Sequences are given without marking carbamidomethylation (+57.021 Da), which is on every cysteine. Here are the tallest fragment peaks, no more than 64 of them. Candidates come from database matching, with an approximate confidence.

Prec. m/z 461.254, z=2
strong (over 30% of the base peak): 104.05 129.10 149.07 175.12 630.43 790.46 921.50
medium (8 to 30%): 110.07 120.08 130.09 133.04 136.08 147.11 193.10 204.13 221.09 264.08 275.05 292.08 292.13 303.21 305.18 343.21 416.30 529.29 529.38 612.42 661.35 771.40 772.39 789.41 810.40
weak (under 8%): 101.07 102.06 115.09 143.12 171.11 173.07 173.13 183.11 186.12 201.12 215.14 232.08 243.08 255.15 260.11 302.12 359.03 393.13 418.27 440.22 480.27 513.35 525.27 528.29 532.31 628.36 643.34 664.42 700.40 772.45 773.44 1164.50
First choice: MCTIIKR, probability 99%
PTMs: only the fixed ones | Explained intensity: 46% | Measured neutral mass: 920.493 Da | Order not fixed by the main ion series: none
Matched peaks: 630.43 [y5] | 104.05 [immonium M] | 790.46 [y6] | 175.12 [y1] | 921.50 [p] | 529.38 [y4] | 416.30 [y3] | 292.08 [b2] | 612.42 [y5-H2O] | 264.08 [a2] | 303.21 [y2] | 133.04 [immonium C(cam)] | 773.44 [y6-NH3] | 393.13 [b3] | 215.14 [internal TI] | 772.45 [y6-H2O]

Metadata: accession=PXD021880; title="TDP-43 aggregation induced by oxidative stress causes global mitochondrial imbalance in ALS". The sample under study is from Mus musculus. Enzyme used for proteolysis: trypsin. The instrument in this experiment was Q Exactive HF. Fragment peaks have been charge-reduced to 1+ wherever their charge could be determined.